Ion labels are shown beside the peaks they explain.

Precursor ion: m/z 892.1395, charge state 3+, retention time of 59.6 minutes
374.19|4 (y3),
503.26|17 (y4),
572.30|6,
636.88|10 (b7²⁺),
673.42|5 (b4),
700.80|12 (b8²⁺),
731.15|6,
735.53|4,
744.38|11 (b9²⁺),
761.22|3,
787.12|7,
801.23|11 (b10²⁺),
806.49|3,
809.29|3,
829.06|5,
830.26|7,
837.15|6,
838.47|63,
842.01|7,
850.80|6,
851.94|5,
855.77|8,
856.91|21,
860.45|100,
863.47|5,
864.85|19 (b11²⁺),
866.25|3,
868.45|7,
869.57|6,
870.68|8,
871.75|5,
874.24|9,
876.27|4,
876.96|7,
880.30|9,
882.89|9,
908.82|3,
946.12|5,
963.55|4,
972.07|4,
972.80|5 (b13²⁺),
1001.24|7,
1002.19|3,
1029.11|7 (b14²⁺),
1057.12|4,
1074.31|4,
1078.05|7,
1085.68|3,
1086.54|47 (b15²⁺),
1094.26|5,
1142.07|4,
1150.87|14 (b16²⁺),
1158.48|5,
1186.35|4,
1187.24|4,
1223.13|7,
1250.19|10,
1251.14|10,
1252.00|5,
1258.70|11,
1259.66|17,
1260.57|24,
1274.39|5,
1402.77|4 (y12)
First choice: [TMT6plex]-EQGELK[TMT6plex]EQSLQSQLDEAQR (99%)
Calculated monoisotopic mass: 2673.3975 Da; Mass error: -0.3 ppm; Explained intensity: 25%; Protein match: Centrosome-associated protein CEP250 (CEP250, Q9BV73); Position in protein: 1792-1810; Neutral mass: 2673.397 Da

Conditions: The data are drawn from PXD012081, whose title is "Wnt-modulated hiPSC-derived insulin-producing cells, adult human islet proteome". The sample material stems from Homo sapiens. The sample: run type: fraction series; material: hiPSC-derived pancreatic endocrine cells and adult pancreatic islets (mixed in TMT pool); extract: basic pH reversed-phase peptide fraction. Digested with trypsin. Run on Orbitrap Fusion, fragmented with CID. Fragments were measured at unit resolution, so match them within 0.5 m/z.